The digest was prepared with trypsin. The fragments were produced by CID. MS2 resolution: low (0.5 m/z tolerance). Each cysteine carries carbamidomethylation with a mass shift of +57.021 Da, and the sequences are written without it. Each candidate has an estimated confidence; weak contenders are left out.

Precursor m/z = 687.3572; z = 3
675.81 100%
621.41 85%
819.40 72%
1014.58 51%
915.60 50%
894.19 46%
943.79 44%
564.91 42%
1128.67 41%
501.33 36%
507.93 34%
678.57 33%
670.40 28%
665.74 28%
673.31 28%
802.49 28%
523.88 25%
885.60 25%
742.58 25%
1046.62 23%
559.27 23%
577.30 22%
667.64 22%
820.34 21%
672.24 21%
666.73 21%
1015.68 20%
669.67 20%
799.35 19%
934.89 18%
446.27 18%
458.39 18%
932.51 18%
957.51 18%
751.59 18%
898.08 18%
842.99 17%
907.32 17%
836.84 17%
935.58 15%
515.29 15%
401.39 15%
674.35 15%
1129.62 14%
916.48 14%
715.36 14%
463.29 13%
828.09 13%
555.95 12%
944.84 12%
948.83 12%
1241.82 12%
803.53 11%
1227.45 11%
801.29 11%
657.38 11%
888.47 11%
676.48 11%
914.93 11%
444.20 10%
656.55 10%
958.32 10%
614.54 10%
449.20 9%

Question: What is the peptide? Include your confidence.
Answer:
1) (carb)-MVDGIRSLVNLQNNSQTK - 90%

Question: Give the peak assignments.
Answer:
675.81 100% [n/a]
621.41 85% [b11 2+]
819.40 72% [y7]
1014.58 51% [b9]
915.60 50% [b8]
894.19 46% [y16 2+]
943.79 44% [y17 2+]
564.91 42% [b10 2+]
1128.67 41% [b10]
501.33 36% [y13 3+]
507.93 34% [b9 2+]
678.57 33% [n/a]
670.40 28% [n/a]
665.74 28% [n/a]
673.31 28% [y12 2+ or y6-H2O]
802.49 28% [b7]
523.88 25% [y9 2+]
885.60 25% [n/a]
742.58 25% [b13 2+ or y13-H2O 2+]
1046.62 23% [y9]
559.27 23% [b5]
577.30 22% [y5]
667.64 22% [n/a]
820.34 21% [y7 isotope]
672.24 21% [n/a]
666.73 21% [n/a]
1015.68 20% [b9 isotope]
669.67 20% [n/a]
799.35 19% [n/a]
934.89 18% [n/a]
446.27 18% [b4]
458.39 18% [b8 2+]
932.51 18% [y8]
957.51 18% [b17 2+]
751.59 18% [y13 2+]
898.08 18% [n/a]
842.99 17% [b15 2+]
907.32 17% [b16 2+]
836.84 17% [y15 2+]
935.58 15% [n/a]
515.29 15% [n/a]
401.39 15% [n/a]
674.35 15% [n/a]
1129.62 14% [b10 isotope]
916.48 14% [b8 isotope]
715.36 14% [b6]
463.29 13% [y4]
828.09 13% [n/a]
555.95 12% [b10-H2O 2+]
944.84 12% [n/a]
948.83 12% [n/a]
1241.82 12% [b11]
803.53 11% [b7 isotope]
1227.45 11% [n/a]
801.29 11% [n/a]
657.38 11% [n/a]
888.47 11% [n/a]
676.48 11% [n/a]
914.93 11% [n/a]
444.20 10% [n/a]
656.55 10% [n/a]
958.32 10% [n/a]
614.54 10% [n/a]
449.20 9% [n/a]